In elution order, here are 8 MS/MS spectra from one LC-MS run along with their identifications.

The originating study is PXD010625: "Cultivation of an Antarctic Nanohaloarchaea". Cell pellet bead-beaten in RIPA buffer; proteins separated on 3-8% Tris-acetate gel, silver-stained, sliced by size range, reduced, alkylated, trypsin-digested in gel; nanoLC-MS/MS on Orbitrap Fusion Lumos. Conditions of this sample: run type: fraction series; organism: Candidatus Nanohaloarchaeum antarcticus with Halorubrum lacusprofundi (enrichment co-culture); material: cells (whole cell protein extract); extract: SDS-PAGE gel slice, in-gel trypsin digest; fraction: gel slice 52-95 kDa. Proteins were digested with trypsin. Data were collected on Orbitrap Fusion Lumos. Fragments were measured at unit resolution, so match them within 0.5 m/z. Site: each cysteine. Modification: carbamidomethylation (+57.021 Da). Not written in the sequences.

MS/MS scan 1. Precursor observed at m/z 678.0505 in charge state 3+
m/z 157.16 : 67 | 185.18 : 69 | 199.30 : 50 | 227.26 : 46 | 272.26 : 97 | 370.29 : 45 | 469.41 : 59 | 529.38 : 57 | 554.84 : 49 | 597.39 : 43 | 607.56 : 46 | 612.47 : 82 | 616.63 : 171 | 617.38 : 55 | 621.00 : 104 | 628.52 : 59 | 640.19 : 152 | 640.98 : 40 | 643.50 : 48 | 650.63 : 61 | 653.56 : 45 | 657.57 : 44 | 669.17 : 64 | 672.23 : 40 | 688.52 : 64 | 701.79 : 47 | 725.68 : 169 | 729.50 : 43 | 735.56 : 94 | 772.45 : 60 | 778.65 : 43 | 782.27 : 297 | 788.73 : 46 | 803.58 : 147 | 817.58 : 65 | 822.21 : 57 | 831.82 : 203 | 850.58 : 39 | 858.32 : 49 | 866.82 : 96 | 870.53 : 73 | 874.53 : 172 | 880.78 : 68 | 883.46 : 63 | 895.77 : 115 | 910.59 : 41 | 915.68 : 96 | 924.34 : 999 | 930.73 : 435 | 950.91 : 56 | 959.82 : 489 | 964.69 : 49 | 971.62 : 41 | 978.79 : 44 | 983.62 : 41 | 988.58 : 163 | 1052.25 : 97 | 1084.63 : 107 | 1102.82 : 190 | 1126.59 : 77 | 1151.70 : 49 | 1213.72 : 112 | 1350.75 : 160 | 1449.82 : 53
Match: LAGGAVLVHETLNQVKEPR at M+1, very strong, 99%
Bonds covered: 15 of 18 | Observed mass: 2031.130 Da (M+1 peak)
Fragment ions:
- y2 +PR, 272.26
- y4 +KE, 529.38
- y5 +V, 628.52
- y7 +NQ, 870.53
- y8 +L, 983.62
- y9 +T, 1084.63
- y10 +E, 1213.72
- y10²⁺, 607.56
- y11 +H, 1350.75
- y12 +V, 1449.82
- y12²⁺, 725.68
- y13²⁺ +L, 782.27
- y14²⁺ +V, 831.82
- y15²⁺ +A, 866.82
- y16²⁺ +G, 895.77
- y17²⁺ +G, 924.34
- y17³⁺, 616.63
- y18²⁺ +A, 959.82
- y18³⁺, 640.19
- b2 +LA, 185.18
- b5 +GGA, 370.29
- b6 +V, 469.41
- b17²⁺, 880.78

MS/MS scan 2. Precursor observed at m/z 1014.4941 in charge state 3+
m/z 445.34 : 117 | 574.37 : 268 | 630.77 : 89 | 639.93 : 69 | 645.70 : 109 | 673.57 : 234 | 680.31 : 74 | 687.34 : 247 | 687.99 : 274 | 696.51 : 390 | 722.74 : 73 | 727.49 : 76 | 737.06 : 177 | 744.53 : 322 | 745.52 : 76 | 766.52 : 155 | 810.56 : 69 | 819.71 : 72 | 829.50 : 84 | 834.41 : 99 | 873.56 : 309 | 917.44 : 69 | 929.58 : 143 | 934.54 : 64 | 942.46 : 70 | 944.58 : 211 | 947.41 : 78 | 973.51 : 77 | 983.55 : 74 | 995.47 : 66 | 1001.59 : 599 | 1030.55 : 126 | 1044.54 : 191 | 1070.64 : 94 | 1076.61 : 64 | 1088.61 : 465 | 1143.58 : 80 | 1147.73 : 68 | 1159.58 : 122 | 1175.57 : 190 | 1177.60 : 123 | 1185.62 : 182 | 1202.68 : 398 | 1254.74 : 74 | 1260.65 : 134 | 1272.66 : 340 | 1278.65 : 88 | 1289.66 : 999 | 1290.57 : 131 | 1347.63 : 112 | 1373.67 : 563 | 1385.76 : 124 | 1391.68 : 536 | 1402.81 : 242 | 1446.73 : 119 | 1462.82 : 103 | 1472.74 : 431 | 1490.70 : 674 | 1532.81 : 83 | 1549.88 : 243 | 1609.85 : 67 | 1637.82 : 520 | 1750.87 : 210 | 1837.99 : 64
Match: LTEITAHYDMDTVFLSNSGAEAVENAIK at M+2, very strong, 99%
Bonds covered: 17 of 27 | Observed mass: 3040.460 Da (M+2 peak)
Fragment ions:
- y4, 445.34
- y5 +E, 574.37
- y6 +V, 673.57
- y7 +A, 744.53
- y8 +E, 873.56
- y9 +A, 944.58
- y10 +G, 1001.59
- y11 +S, 1088.61
- y12 +N, 1202.68
- y13 +S, 1289.66
- y14 +L, 1402.81
- y15 +F, 1549.88
- b7, 766.52
- b8 +Y, 929.58
- b9 +D, 1044.54
- b10 +M, 1175.57
- b12 +DT, 1391.68
- b12²⁺, 696.51
- b13 +V, 1490.70
- b14 +F, 1637.82
- b14²⁺, 819.71
- b15 +L, 1750.87
- b16 +S, 1837.99
- y7-NH3, 727.49
- y10-H2O, 983.55
- y11-H2O, 1070.64
- y12-NH3, 1185.62
- y14-NH3, 1385.76
- y15-NH3, 1532.81
- b12-H2O, 1373.67
- b13-H2O, 1472.74
- b13-H2O²⁺, 737.06
- b14-H2O²⁺, 810.56
- a13, 1462.82
- a14, 1609.85
- b11²⁺ or y13²⁺, 645.70
- b11-H2O or y13-NH3, 1272.66
- y7 M+1, 745.52

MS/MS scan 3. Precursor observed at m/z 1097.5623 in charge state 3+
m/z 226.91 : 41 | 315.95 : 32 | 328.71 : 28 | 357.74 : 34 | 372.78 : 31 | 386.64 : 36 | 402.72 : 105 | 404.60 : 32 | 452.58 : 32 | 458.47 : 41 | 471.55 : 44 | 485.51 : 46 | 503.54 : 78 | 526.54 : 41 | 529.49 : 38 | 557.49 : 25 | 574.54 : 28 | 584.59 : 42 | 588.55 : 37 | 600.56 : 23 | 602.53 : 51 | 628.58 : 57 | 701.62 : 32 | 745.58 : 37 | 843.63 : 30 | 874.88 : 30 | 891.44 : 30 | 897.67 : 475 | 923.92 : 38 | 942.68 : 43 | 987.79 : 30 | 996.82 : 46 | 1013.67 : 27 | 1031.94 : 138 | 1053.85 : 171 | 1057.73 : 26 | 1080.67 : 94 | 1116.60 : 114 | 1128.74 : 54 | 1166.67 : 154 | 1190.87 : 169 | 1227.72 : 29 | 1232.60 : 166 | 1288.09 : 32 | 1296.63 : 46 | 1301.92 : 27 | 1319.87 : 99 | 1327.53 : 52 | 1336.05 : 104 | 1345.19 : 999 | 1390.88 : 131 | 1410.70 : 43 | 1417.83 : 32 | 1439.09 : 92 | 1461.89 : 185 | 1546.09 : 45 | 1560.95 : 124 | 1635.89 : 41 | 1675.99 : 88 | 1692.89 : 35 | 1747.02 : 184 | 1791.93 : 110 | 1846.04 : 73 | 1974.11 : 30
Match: VVSGAGMPQMTAVSQVADVAAEHGVPVIADGGIR at M+1, strong, 90%; or VVSGAGMPQMTAVSQ[Deamidated]VADVAAEHGVPVIADGGIR, very weak, 10%
Bonds covered: 19 of 33 | Observed mass: 3289.665 Da (M+1 peak)
Fragment ions (first sequence):
- y6, 588.55
- y7 +I, 701.62
- y9 +PV, 897.67
- y10 +V, 996.82
- y11 +G, 1053.85
- y12 +H, 1190.87
- y13 +E, 1319.87
- y14 +A, 1390.88
- y15 +A, 1461.89
- y16 +V, 1560.95
- y17 +D, 1675.99
- y18 +A, 1747.02
- y19 +V, 1846.04
- y19²⁺, 923.92
- y20 +Q, 1974.11
- y20²⁺, 987.79
- y22²⁺ +VS, 1080.67
- y24²⁺ +TA, 1166.67
- y25²⁺ +M, 1232.60
- y27²⁺ +PQ, 1345.19
- y29²⁺ +GM, 1439.09
- b7, 602.53
- y13-H2O, 1301.92
- y27-H2O²⁺, 1336.05

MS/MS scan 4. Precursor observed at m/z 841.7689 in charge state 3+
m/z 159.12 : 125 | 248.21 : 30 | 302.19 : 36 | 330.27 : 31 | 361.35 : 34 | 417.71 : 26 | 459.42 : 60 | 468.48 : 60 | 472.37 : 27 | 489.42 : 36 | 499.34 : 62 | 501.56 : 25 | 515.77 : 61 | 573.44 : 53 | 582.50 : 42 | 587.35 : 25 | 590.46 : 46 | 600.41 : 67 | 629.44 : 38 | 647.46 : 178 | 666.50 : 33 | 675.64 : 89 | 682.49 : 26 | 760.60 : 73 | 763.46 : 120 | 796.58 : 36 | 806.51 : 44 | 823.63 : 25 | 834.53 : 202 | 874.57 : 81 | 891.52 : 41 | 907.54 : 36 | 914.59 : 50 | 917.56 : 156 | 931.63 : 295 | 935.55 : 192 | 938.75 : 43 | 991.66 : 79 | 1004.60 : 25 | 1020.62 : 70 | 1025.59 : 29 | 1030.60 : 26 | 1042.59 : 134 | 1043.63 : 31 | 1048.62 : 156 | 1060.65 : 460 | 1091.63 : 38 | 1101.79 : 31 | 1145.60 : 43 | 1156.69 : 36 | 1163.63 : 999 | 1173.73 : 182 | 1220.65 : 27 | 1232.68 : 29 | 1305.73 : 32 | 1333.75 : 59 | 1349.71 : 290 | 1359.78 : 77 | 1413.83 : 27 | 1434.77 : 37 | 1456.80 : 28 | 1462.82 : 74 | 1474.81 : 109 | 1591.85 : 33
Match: RGVADTYATIDWIEGNLGTQLTK at M+1, very strong, 99%
Bonds covered: 17 of 22 | Observed mass: 2522.285 Da (M+1 peak)
Fragment ions:
- y2 +TK, 248.21
- y3 +L, 361.35
- y4 +Q, 489.42
- y5 +T, 590.46
- y6 +G, 647.46
- y7 +L, 760.60
- y8 +N, 874.57
- y9 +G, 931.63
- y10 +E, 1060.65
- y11 +I, 1173.73
- y11²⁺, 587.35
- y12 +W, 1359.78
- y13 +D, 1474.81
- b5, 499.34
- b6 +T, 600.41
- b7 +Y, 763.46
- b8 +A, 834.53
- b9 +T, 935.55
- b9²⁺, 468.48
- b10 +I, 1048.62
- b11 +D, 1163.63
- b12 +W, 1349.71
- b12²⁺, 675.64
- b13 +I, 1462.82
- b14 +E, 1591.85
- b14²⁺, 796.58
- b17²⁺ +GNL, 938.75
- y4-NH3, 472.37
- y6-H2O, 629.44
- y9-NH3, 914.59
- y10-H2O, 1042.59
- y11-NH3, 1156.69
- y13-H2O, 1456.80
- b9-H2O, 917.56
- b10-H2O, 1030.60
- b11-H2O, 1145.60
- b12-H2O²⁺, 666.50
- a8, 806.51
- a9, 907.54
- a10, 1020.62
- W immonium, 159.12

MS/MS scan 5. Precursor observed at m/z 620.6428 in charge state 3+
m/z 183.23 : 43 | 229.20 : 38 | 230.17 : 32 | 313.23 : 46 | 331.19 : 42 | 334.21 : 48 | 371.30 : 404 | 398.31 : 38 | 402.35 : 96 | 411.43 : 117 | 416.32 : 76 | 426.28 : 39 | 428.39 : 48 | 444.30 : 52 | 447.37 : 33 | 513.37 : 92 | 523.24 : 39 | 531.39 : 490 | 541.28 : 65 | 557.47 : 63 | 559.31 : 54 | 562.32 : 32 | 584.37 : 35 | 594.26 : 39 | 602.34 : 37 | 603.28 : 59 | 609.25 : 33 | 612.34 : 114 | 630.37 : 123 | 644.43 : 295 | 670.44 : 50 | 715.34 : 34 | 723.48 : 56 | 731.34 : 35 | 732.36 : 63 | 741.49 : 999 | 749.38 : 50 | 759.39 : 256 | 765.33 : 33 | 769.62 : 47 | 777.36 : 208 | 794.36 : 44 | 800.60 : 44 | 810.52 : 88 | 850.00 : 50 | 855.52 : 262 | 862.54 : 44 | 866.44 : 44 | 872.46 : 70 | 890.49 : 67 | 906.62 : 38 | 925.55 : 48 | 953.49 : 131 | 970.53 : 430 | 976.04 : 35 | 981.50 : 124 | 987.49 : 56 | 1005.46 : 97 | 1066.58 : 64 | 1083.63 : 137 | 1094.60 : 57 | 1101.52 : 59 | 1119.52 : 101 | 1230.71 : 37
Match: N[Deamidated]GTGIDAFIDNPIENLR, strong, 95%
Precursor error: +0.2 ppm | Bonds covered: 11 of 16 | Observed mass: 1858.907 Da
Fragment ions:
- y3 +NLR, 402.35
- y4 +E, 531.39
- y5 +I, 644.43
- y6 +P, 741.49
- y6²⁺, 371.30
- y7 +N, 855.52
- y7²⁺, 428.39
- y8 +D, 970.53
- y9 +I, 1083.63
- y10 +F, 1230.71
- b4, 331.19
- b5 +I, 444.30
- b6 +D, 559.31
- b7 +A, 630.37
- b8 +F, 777.36
- b9 +I, 890.49
- b10 +D, 1005.46
- b11 +N, 1119.52
- y4-H2O, 513.37
- y6-H2O, 723.48
- y8-NH3, 953.49
- y9-NH3, 1066.58
- b4-H2O, 313.23
- b5-H2O, 426.28
- b6-H2O, 541.28
- b7-H2O, 612.34
- b8-H2O, 759.39
- b9-H2O, 872.46
- b10-H2O, 987.49
- b11-H2O, 1101.52
- a7, 602.34

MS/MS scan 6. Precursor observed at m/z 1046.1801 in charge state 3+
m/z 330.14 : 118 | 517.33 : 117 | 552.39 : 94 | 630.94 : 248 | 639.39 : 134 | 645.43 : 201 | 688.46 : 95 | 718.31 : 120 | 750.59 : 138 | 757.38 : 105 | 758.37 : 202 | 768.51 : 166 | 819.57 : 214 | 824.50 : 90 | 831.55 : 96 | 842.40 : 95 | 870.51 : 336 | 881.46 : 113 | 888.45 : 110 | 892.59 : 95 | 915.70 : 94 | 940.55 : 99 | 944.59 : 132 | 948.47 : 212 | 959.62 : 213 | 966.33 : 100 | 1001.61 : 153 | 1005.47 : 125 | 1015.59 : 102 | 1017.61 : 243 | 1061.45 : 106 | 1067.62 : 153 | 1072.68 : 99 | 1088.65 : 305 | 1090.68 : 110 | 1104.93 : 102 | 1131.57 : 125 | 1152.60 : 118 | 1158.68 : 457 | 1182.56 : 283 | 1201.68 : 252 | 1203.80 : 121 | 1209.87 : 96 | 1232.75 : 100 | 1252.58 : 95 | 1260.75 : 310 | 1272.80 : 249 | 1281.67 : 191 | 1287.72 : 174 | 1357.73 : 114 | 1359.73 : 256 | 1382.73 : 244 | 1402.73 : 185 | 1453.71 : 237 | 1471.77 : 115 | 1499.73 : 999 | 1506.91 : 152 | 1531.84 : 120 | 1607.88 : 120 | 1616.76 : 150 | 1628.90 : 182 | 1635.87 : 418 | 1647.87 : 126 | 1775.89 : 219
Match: SREEIAALFNEVFEPDEPLETAEELTR at M+2, very strong, 99%
Bonds covered: 14 of 26 | Observed mass: 3135.518 Da (M+2 peak)
Fragment ions:
- y6, 718.31
- y7 +T, 819.57
- y8 +E, 948.47
- y10 +PL, 1158.68
- y11 +E, 1287.72
- y12 +D, 1402.73
- y13 +P, 1499.73
- y13²⁺, 750.59
- y14 +E, 1628.90
- y15 +F, 1775.89
- y15²⁺, 888.45
- b7, 757.38
- b8 +L, 870.51
- b9 +F, 1017.61
- b10 +N, 1131.57
- b11²⁺ +E, 630.94
- b12 +V, 1359.73
- b13 +F, 1506.91
- b14 +E, 1635.87
- b16-H2O²⁺, 915.70
- b26-H2O²⁺, 1471.77
- y22²⁺ or b11, 1260.75

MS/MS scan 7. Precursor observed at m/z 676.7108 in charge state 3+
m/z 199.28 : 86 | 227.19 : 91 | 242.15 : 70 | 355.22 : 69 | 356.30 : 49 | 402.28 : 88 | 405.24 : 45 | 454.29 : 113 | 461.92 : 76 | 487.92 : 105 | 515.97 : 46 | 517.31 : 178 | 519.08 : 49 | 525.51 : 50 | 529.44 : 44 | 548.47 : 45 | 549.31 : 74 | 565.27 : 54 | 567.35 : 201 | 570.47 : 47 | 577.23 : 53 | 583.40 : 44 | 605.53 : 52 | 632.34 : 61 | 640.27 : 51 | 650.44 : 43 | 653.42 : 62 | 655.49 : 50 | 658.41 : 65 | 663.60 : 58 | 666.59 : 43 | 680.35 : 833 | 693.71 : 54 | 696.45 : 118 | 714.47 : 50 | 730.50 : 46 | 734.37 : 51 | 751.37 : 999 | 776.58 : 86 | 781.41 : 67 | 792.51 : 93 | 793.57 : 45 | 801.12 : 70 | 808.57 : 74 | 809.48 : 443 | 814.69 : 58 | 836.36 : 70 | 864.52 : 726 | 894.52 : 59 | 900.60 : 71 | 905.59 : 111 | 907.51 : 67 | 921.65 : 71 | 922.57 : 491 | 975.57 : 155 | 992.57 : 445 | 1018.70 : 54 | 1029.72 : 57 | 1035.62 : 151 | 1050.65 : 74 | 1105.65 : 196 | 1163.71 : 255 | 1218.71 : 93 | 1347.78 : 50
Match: ILEPNLEILQIAYDQVR at M+1, very strong, 99%
Bonds covered: 11 of 16 | Observed mass: 2027.111 Da (M+1 peak)
Fragment ions:
- y3 +QVR, 402.28
- y4 +D, 517.31
- y5 +Y, 680.35
- y6 +A, 751.37
- y7 +I, 864.52
- y8 +Q, 992.57
- y9 +L, 1105.65
- y10 +I, 1218.71
- b2 +IL, 227.19
- b3 +E, 356.30
- b5 +PN, 567.35
- b7 +LE, 809.48
- b8 +I, 922.57
- b8²⁺, 461.92
- b9 +L, 1035.62
- b10 +Q, 1163.71
- y6-NH3, 734.37
- y8-NH3, 975.57
- y8-H2O²⁺, 487.92
- b5-H2O, 549.31
- b7-NH3, 792.51
- a2, 199.28
- b7-NH3 M+1, 793.57

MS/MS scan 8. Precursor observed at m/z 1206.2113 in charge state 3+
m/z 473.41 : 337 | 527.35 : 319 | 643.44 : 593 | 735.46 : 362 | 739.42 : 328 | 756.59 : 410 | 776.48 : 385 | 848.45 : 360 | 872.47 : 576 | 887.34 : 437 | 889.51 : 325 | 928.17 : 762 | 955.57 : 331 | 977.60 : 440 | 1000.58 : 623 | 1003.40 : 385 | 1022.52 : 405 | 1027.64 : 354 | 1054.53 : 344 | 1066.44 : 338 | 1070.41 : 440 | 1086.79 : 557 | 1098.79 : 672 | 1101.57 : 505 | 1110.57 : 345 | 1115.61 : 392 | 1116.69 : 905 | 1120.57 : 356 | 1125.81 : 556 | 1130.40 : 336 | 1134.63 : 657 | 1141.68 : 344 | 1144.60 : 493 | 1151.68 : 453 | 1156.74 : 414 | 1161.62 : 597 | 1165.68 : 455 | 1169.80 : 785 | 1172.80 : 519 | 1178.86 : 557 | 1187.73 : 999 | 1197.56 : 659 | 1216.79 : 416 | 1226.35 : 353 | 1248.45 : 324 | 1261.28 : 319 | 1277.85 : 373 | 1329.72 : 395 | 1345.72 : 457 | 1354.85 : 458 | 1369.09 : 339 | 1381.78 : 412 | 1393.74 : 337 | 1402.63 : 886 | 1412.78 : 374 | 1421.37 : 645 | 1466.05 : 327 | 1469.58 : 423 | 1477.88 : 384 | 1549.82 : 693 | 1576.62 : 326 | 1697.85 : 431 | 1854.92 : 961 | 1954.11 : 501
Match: SDVETELNGDGSESQIVGTFFGTEDQHFDINAR at M+2, strong, 85%; or anything else, very weak, 15%
Bonds covered: 13 of 32 | Observed mass: 3615.612 Da (M+2 peak)
Fragment ions:
- y4, 473.41
- y6 +FD, 735.46
- y7 +H, 872.47
- y8 +Q, 1000.58
- y9 +D, 1115.61
- y11 +TE, 1345.72
- y12 +G, 1402.63
- y13 +F, 1549.82
- y16 +GTF, 1854.92
- y16²⁺, 928.17
- y17 +V, 1954.11
- y17²⁺, 977.60
- y20²⁺ +SQI, 1141.68
- y26²⁺, 1421.37
- y27²⁺ +L, 1477.88